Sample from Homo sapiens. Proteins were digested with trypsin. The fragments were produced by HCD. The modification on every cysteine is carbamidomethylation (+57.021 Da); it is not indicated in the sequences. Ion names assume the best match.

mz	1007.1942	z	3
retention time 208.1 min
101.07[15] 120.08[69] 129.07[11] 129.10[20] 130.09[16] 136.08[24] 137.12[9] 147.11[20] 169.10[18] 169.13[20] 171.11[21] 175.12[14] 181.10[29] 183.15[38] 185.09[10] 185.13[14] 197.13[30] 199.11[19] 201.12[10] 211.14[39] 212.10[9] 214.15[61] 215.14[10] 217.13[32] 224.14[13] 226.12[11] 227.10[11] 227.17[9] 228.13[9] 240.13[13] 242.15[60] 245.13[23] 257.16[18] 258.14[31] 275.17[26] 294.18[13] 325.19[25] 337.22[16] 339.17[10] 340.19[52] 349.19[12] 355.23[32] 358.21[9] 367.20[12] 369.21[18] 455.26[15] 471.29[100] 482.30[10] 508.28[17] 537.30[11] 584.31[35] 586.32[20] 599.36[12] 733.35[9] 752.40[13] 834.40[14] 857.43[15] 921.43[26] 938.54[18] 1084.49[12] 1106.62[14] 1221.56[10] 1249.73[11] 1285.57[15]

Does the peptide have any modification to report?
Yes, this peptide carries oxidation on M22.

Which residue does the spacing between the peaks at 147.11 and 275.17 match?
Taking the difference yields 128.06, in agreement with glutamine (Q), residue mass 128.06.

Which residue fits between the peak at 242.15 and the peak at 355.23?
Spacing 113.08 -> leucine or isoleucine (L/I), residue mass 113.08.

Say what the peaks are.
147.11: y1 +K; 275.17: y2 +Q; 471.29: y4 +PV; 586.32: y5 +D; 733.35: y6 +M[+15.9949]; 834.40: y7 +T; 921.43: y8 +S; 1084.49: y9 +Y; 1285.57: y11 +SN; 242.15: b2 +QI; 355.23: b3 +L; 599.36: b5 +PF; 938.54: b8 +PLE; 1106.62: b10 +PA; 129.10: y1-18; 130.09: y1-17; 257.16: y2-18; 258.14: y2-17; 857.43: y8-64; 1221.56: y11-64; 224.14: b2-18; 337.22: b3-18; 101.07: a1; 214.15: a2; 169.10: internal PA; 169.13: internal PV-28; 171.11: internal LG; 181.10: internal PT-18; 183.15: internal LP-28; 197.13: internal PV; 199.11: internal PT; 211.14: internal LP; 215.14: internal TL; 217.13: internal PF-28; 227.10: internal EP; 227.17: internal IL; 228.13: internal VQ; 245.13: internal PF; 325.19: internal PVQ; 340.19: internal PLE; 358.21: internal LPF; 367.20: internal PAPT; 369.21: internal PTLG; 455.26: internal LPFP; 482.30: internal PTLGL; 508.28: internal PLEPA; 537.30: internal PAPTLG; 584.31: internal PFPLE; 120.08: F immonium; 136.08: Y immonium

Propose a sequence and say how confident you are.
* QILPFPLEPAPTLGLFSNYSTM[+15.9949]DPVQK [99%]

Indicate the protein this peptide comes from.
Zinc finger protein 385A (ZNF385A, Q96PM9), residues 29 to 55.

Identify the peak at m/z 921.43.
The ion observed at m/z 921.43 is y8. It represents the last 8 residues (STMDPVQK), charge 1+.